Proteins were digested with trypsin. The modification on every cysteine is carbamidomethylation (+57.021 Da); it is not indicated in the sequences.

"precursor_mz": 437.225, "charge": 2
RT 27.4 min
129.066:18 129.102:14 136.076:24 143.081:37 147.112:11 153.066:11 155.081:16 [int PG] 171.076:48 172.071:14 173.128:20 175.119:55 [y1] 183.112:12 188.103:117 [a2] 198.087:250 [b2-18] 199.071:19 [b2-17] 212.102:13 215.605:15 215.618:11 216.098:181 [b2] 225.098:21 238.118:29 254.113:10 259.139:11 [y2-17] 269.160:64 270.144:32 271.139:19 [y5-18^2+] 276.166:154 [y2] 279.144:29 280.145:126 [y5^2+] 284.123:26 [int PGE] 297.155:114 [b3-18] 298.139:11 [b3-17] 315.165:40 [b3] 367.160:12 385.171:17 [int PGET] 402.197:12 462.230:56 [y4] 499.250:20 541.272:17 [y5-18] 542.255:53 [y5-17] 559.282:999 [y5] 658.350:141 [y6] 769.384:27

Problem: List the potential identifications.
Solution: NTVPGETR
Confidence: secure

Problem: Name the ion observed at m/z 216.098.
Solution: What appears at m/z 216.098 is b2, namely the first 2 residues (NT), charge 1+.

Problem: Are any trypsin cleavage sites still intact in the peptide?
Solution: There are none.